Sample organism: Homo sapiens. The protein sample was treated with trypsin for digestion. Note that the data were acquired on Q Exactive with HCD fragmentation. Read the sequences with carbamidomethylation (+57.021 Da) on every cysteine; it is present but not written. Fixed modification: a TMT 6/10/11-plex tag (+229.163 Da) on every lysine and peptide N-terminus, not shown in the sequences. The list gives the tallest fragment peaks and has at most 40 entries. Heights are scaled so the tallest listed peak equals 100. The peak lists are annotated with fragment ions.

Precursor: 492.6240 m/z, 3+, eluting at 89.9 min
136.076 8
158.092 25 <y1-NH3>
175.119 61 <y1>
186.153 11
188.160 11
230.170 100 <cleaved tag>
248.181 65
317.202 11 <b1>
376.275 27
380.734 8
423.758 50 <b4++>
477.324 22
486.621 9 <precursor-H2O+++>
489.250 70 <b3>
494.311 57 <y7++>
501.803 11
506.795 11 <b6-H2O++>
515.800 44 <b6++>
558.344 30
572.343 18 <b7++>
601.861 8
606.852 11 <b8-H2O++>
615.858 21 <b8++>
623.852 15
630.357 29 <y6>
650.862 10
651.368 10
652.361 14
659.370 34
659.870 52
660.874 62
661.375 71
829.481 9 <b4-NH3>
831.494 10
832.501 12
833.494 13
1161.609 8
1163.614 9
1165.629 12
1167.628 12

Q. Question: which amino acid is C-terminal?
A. R (arginine).

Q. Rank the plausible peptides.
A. SGDKPSLSAR (confidence 99%)

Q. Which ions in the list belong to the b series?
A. b1, b3, b4, b6, b7 and b8.